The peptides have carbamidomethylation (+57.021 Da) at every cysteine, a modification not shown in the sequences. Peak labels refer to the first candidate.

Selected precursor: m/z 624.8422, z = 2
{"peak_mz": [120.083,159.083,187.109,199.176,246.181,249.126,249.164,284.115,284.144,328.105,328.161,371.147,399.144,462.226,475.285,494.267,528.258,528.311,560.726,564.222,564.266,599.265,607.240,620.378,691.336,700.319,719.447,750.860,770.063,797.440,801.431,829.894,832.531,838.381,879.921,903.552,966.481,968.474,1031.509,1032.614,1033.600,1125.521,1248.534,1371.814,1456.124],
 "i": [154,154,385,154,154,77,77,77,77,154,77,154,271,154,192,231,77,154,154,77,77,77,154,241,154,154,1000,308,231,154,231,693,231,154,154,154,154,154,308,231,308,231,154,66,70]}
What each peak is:
246.181 → y2+
620.378 → y5+
719.447 → y6+
832.531 → y7+
1032.614 → y9+
120.083 → immonium F
Top hit: ESEALVNFLVK
Assignment confidence: 99%
Mods: none
Chemical formula: C57H93N13O18
Calculated mass: 1247.6762 Da
Precursor mass error: -5.0 ppm
Matched intensity: 23%
Neutral mass: 1247.670 Da

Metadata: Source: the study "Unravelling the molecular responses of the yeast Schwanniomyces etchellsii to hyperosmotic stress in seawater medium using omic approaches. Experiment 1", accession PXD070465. Conditions of this sample: organism: Schwanniomyces etchellsii; strain: CECT 11406; material: yeast cells. Protease for the digest: trypsin. Measured on TripleTOF 6600+.